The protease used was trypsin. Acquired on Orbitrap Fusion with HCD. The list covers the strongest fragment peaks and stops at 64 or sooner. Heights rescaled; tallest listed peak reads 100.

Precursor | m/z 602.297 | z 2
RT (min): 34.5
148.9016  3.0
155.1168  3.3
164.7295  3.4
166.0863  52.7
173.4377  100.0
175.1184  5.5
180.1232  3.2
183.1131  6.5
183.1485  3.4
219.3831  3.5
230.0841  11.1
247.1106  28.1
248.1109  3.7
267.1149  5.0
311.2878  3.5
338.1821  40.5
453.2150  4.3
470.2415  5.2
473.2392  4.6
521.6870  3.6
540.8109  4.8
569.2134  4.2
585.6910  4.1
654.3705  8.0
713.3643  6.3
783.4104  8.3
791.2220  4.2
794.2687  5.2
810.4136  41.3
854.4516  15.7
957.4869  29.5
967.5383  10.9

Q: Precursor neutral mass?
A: It comes to 1202.579 Da, via (m/z − 1.00728) × 2.

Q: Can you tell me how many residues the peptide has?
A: 9 residues long.

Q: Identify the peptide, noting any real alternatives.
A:
- VM[+15.9949]FPIFDYR - 99%

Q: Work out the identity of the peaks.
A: 175.1184 y1+, 183.1131 b2-CH4SO+, 247.1106 b2+, 338.1821 y2+, 453.2150 y3+, 470.2415 y7-H2O++, 473.2392 int. PIFD, 713.3643 y5+, 810.4136 y6+, 957.4869 y7+

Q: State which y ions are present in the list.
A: y1, y2, y3, y5, y6 and y7.

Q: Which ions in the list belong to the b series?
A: b2.

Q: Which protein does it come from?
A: DNA primase (dnaG, Q18BX2), residues 201 to 209.